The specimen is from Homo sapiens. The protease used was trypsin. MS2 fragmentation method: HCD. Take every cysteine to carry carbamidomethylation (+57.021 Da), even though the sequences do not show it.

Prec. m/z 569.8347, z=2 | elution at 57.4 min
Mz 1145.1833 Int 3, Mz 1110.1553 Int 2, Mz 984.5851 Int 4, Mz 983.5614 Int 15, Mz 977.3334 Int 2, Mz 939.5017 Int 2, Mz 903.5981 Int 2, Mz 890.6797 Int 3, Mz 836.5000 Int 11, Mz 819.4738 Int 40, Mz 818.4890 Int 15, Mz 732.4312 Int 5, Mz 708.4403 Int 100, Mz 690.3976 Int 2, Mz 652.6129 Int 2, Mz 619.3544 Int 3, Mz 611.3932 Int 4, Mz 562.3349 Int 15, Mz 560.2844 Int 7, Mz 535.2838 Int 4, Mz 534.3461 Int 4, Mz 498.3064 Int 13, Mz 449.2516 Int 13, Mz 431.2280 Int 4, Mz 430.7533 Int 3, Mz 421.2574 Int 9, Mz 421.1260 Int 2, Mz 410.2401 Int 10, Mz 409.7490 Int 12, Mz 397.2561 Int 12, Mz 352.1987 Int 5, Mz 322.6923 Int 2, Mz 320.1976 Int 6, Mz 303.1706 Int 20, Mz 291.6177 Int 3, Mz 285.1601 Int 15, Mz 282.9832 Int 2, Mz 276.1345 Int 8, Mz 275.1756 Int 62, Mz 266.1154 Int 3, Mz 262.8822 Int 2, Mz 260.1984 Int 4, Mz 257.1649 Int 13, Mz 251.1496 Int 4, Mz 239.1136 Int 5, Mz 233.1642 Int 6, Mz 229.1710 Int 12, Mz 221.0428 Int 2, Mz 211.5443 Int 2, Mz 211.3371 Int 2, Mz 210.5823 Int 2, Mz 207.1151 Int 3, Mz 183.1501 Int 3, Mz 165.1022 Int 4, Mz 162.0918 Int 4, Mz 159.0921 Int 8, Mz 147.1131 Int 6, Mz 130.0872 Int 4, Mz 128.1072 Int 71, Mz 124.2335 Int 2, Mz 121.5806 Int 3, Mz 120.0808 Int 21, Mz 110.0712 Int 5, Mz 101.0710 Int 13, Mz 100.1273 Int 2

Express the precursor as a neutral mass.
1137.655 Da, where the mass equals 2 times (m/z − 1.00728).

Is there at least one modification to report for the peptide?
Yes, this peptide has acetylation on the N-terminus.

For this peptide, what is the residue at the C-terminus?
Lysine, symbol K.

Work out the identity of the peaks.
101.0710  imm. Q
110.0712  imm. H
120.0808  imm. F
128.1072  a1
130.0872  y1-NH3
147.1131  y1
239.1136  int(TH)
251.1496  int(HL)
260.1984  y2
275.1756  a2
276.1345  int(FQ)
285.1601  b2-H2O
303.1706  b2
352.1987  int(LTH)
397.2561  y3
409.7490  y7-H2O 2+
410.2401  y7-NH3 2+
431.2280  b3
449.2516  int(PLTH)
498.3064  y4
562.3349  int(PLTHL)
611.3932  y5
708.4403  y6
818.4890  y7-H2O
819.4738  y7-NH3
836.5000  y7
983.5614  y8

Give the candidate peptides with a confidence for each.
[Acetyl]-LFQPLTHLK (99%)

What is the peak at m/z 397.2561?
m/z 397.2561 is assigned as y3, that is, the last 3 residues (HLK), charge 1+.

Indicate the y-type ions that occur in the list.
y1, y2, y3, y4, y5, y6, y7 and y8.

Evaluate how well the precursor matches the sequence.
Computed m/z 569.8346, giving +0.2 ppm error.